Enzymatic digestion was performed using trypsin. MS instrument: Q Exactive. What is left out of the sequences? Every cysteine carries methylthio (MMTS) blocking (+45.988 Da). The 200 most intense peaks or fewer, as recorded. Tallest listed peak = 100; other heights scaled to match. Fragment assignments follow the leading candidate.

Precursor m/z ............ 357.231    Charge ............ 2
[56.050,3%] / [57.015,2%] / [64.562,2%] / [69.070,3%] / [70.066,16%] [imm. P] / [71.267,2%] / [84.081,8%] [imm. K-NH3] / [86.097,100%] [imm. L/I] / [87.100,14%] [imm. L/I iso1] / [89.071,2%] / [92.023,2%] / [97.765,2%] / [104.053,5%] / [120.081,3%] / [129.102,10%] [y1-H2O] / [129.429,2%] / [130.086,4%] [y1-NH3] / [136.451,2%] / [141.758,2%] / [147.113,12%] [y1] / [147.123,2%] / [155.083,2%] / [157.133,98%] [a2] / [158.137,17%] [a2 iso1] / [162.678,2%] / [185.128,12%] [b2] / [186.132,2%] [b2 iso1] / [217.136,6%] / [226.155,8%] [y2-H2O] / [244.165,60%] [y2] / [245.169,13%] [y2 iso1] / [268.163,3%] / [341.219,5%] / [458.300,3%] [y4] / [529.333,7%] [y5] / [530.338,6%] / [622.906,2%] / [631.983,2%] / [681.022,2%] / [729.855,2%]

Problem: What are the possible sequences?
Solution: AIATLPK
Certainty: highly likely

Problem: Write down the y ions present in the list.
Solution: y1, y2, y4 and y5.

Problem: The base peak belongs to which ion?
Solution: The ion imm. L/I accounts for m/z 86.097: the immonium ion of leucine or isoleucine.

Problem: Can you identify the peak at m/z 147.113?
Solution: m/z 147.113 is identified as y1, representing the last residue (K), charge 1+.

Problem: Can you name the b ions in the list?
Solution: b2.